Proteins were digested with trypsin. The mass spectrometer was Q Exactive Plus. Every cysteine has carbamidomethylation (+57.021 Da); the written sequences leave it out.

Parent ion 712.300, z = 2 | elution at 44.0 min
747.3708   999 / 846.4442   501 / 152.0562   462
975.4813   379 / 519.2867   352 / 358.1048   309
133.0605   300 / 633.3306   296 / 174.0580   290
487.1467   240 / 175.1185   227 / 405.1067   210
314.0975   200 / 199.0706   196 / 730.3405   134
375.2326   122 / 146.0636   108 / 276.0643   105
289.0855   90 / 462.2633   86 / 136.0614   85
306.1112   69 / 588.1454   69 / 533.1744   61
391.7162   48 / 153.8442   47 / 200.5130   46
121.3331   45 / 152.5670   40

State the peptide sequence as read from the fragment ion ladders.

Precursor (2+) at m/z 712.300: neutral mass 1422.585 Da.

y series from the C-terminal end, starting value H2O + H+ (19.018):
y1 175.1185: +156.1007 = R
y3 375.2326: +200.1141 = possibly L/I + S, or T + V
y4 462.2633: +87.0307 = S
y5 519.2867: +57.0234 = G
y6 633.3306: +114.0439 = N
y7 747.3708: +114.0402 = N
y8 846.4442: +99.0734 = V
y9 975.4813: +129.0371 = E
Going from the last y ion to the whole peptide (MH+): 448.11 = unidentified residues

From a start of one proton (1.007), the b ions read from the N-terminal end:
b1 174.0580: +173.0507 = M with the terminal +42.01
b2 289.0855: +115.0275 = D

From b 289.0855, y 975.4813 and the neutral mass: 160.03 = C(+57.02)

That gives [Acetyl]-MDCEVNNGS<gap 200.1141>R; these steps do not settle the rest.

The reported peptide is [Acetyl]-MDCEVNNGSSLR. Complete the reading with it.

- SL: calculated 200.116, observed 200.1141
Calculated mass 1422.587 Da; observed 1422.585 Da.

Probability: 99%
Explained peaks:
ion	m/z
y1	175.1185
y3	375.2326
y4	462.2633
y5	519.2867
y6	633.3306
y7	747.3708
y8	846.4442
y9	975.4813
b1	174.0580
b2	289.0855
y7-NH3	730.3405
a1	146.0636
int(DC)	276.0643
int(DCE)	405.1067